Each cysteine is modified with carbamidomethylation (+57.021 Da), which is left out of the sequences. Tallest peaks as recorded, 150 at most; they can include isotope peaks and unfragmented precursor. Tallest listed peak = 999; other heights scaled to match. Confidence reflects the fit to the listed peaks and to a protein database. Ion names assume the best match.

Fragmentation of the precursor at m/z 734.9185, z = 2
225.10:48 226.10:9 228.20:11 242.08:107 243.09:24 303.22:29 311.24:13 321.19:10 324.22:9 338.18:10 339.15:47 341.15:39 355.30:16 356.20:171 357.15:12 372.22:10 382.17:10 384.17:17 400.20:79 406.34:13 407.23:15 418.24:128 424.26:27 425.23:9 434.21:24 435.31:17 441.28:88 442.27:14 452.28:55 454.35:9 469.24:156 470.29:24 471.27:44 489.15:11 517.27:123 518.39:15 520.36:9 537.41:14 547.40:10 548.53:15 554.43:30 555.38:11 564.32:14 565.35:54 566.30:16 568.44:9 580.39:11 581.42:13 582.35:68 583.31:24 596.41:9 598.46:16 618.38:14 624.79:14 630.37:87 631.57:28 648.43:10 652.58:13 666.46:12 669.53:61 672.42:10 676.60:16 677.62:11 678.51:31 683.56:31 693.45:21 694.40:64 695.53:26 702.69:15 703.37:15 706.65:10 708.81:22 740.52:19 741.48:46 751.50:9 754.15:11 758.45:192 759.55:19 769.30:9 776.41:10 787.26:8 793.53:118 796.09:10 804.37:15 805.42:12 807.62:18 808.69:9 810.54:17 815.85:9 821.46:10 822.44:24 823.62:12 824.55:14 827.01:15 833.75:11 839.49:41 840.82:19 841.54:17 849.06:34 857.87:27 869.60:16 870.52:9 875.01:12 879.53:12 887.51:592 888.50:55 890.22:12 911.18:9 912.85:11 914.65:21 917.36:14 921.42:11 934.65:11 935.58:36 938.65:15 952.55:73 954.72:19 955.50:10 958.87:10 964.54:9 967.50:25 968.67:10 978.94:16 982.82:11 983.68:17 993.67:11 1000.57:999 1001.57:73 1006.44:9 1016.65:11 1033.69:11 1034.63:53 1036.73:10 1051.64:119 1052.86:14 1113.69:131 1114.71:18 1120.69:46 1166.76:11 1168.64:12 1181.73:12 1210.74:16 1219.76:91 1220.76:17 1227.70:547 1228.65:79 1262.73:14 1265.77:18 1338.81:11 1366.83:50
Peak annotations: 303.22 y3+, 418.24 y4+, 517.27 y5+, 630.37 y6+, 758.45 y7+, 887.51 y8+, 1000.57 y9+, 1113.69 y10+, 1227.70 y11+, 678.51 y12++, 242.08 b2+, 356.20 b3+, 469.24 b4+, 582.35 b5+, 839.49 b7+, 952.55 b8+, 1051.64 b9+, 400.20 y4-H2O+, 741.48 y7-NH3+, 225.10 b2-NH3+, 339.15 b3-NH3+, 452.28 b4-NH3+, 565.35 b5-NH3+, 693.45 b6-H2O+, 694.40 b6-NH3+, 822.44 b7-NH3+, 935.58 b8-NH3+, 1034.63 b9-NH3+, 441.28 a4+, 554.43 a5+, 357.15 b3+ 13C, 470.29 b4+ 13C, 518.39 y5+ 13C, 566.30 b5-NH3+ 13C, 583.31 b5+ 13C, 631.57 y6+ 13C, 695.53 b6-NH3+ 13C, 759.55 y7+ 13C, 823.62 b7-NH3+ 13C, 888.50 y8+ 13C, 1001.57 y9+ 13C, 1114.71 y10+ 13C, 1228.65 y11+ 13C
Sequence: LQNILEQIVS[+27.9949]VGK (confidence 0.85); or another sequence or form (confidence 0.15)
PTMs: formylation on S10
Theoretical neutral mass: 1467.8297 Da
Share of listed intensity explained: 72%
Backbone bonds with an ion: 10 of 12
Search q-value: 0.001
Order taken from the database: V11-K13

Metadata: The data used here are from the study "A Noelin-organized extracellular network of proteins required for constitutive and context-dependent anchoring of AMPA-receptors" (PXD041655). Species in the dataset: Mus musculus and Rattus norvegicus. Experimental condition: method: Orbitrap Elite, nanoLC-MS/MS, CID top-10, positive; genotype: wild type; treatment: affinity purification with anti-His-tag antibody. Proteolysis: trypsin. Fragmentation type: CID. Fragments were measured at unit resolution, so match them within 0.5 m/z.